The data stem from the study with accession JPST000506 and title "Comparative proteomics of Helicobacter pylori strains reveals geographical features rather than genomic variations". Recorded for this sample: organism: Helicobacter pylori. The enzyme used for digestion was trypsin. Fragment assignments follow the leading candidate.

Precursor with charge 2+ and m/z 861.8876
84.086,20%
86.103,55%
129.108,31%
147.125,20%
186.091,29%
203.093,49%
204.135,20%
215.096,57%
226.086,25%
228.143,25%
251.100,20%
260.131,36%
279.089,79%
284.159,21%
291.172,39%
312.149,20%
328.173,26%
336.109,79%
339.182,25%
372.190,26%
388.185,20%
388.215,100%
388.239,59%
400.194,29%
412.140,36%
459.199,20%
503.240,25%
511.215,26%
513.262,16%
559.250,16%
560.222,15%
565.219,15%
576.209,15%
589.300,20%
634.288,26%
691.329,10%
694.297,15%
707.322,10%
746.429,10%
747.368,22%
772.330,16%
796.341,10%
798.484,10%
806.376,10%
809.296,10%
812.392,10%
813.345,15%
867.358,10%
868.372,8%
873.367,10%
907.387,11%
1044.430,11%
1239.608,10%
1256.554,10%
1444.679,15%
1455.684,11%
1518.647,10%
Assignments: 204.135 (y2), 291.172 (y3), 388.215 (y4), 503.240 (y5), 634.288 (y6), 747.368 (y7), 1444.679 (y14), 279.089 (b2), 336.109 (b3), 1256.554 (y12-H2O), 559.250 (b5-H2O), 560.222 (b5-NH3)
Rank 1: M[Oxidation]MGLQNADVIMDPSGK, 55% / MM[Oxidation]GLQNADVIMDPSGK, 45%
Same sequence; the site is what is uncertain.